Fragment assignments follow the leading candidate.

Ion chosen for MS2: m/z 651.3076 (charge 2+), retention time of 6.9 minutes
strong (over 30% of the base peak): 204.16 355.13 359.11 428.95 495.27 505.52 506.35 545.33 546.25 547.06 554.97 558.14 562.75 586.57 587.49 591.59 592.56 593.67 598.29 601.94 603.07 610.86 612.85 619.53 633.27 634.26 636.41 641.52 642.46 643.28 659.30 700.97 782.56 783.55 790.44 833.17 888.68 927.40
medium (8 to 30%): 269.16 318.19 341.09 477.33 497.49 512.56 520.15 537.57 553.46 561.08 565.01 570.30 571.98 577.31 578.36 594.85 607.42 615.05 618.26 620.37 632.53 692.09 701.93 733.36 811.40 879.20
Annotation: 204.16: y2; 318.19: y3; 545.33: y5; 659.30: y6; 790.44: y7; 927.40: y8; 642.46: prec-H2O++
Candidate: LNM(ox)HMNVQNGK - 0.99
PTMs: oxidation on M3 | Calculated monoisotopic mass: 1300.6016 Da | Precursor error: -0.8 ppm | Matched intensity: 15% | Cleavages seen: 6 of 10 | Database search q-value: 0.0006 | Protein match: Amyloid-beta precursor protein (APP, P05067) | Species: Homo sapiens | Precursor neutral mass: 1300.601 Da | Residues whose order the peaks leave open: L1-M3, V7-Q8, G10-K11

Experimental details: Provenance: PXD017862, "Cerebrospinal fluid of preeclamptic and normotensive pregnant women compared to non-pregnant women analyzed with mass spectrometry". Sample organism: Homo sapiens. CSF (1 mL) taken before anesthetic administration, centrifuged within one hour, stored at -80 °C; label-free LC-MS/MS on an Orbitrap Fusion Lumos. Conditions of this sample: material: cerebrospinal fluid; clinical group: preeclampsia. Protease for the digest: trypsin. Tandem mass spectra were obtained on Orbitrap Fusion Lumos. Fragment tolerance: 0.5 m/z.